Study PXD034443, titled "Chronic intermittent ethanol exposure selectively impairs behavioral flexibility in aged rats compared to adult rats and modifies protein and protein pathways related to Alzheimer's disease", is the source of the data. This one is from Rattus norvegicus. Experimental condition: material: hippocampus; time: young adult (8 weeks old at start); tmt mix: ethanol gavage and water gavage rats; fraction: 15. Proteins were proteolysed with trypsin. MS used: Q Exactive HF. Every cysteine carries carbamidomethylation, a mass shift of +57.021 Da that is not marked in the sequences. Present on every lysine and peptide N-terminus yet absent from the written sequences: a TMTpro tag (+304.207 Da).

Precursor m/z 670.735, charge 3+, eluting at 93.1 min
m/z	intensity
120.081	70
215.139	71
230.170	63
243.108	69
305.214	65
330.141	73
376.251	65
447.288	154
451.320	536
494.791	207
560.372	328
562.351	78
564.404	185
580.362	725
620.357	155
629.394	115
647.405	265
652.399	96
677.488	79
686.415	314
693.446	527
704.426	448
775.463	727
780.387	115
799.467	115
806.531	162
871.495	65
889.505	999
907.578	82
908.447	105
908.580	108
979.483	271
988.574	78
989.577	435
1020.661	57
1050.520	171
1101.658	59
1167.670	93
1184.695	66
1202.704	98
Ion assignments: {"451.320": "y1", "564.404": "y2", "677.488": "y3", "620.357": "b3", "780.387": "b4", "908.447": "b5", "979.483": "b6", "1050.520": "b7", "305.214": "intact tag"}
Peptide call: ESVCQAALGLILK
Estimated probability: 99%
Mods: only the fixed ones; Chemical formula: C77[13C]14H158N18[15N]4O25S; Bond coverage: 8 of 12; Observed mass: 2009.183 Da